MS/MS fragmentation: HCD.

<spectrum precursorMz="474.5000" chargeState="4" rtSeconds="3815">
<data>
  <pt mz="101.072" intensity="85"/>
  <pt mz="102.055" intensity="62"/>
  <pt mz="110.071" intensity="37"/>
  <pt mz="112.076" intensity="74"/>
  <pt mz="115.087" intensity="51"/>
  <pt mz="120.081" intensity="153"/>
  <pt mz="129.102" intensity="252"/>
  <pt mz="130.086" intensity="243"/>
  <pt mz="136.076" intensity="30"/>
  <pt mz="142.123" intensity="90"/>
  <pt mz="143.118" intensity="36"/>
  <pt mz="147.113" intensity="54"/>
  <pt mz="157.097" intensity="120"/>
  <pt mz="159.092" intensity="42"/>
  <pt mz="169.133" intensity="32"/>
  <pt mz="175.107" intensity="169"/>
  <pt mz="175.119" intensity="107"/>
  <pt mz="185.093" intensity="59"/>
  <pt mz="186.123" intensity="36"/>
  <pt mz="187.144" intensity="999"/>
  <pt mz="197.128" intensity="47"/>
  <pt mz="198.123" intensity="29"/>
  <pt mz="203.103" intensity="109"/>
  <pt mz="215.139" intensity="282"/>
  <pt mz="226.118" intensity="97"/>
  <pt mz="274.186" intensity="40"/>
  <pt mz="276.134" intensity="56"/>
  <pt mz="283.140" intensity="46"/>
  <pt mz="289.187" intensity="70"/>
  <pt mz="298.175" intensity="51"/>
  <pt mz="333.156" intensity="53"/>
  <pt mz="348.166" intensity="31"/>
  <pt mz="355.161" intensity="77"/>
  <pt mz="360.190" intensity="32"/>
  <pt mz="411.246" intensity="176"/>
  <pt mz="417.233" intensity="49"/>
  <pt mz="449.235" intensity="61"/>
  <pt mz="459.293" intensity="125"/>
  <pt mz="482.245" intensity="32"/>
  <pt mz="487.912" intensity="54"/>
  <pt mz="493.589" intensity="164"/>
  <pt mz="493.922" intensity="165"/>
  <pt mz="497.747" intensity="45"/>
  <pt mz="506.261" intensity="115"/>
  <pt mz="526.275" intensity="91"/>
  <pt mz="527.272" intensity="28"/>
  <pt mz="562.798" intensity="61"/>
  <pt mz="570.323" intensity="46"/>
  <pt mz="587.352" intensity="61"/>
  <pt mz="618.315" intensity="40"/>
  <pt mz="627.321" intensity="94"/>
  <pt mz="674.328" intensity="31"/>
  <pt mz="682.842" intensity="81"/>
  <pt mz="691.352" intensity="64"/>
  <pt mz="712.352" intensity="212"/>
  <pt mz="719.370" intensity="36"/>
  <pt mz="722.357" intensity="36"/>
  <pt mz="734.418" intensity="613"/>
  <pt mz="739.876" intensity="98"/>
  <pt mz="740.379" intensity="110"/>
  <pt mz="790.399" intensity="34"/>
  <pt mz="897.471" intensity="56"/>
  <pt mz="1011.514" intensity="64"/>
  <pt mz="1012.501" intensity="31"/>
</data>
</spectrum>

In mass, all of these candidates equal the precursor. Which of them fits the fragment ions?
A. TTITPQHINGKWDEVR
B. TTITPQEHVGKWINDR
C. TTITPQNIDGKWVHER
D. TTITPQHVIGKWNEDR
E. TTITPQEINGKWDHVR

Best fit: E
Matching the b and y ions to the spectrum gives 11 for A, 11 for B, 10 for C, 11 for D and 18 for E.

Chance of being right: 0.99
Peak labels:
* 101.072 = imm Q
* 102.055 = imm E
* 110.071 = imm H
* 159.092 = imm W
* 175.107 = a2
* 175.119 = y1
* 185.093 = b2-H2O
* 203.103 = b2
* 274.186 = y2
* 298.175 = b3-H2O
* 348.166 = y5-NH3 2+
* 355.161 = int. PQE
* 411.246 = y3
* 417.233 = b4
* 449.235 = y7 2+
* 493.589 = y12 3+
* 493.922 = y12 3+ 13C
* 497.747 = y8-NH3 2+
* 506.261 = y8 2+
* 526.275 = y4
* 527.272 = y13 3+
* 562.798 = y9 2+
* 618.315 = y10-H2O 2+
* 627.321 = y10 2+
* 682.842 = y11-NH3 2+
* 691.352 = y11 2+
* 712.352 = y5
* 739.876 = y12 2+
* 740.379 = y12 2+ 13C
* 790.399 = y13 2+
* 897.471 = y7
* 1011.514 = y8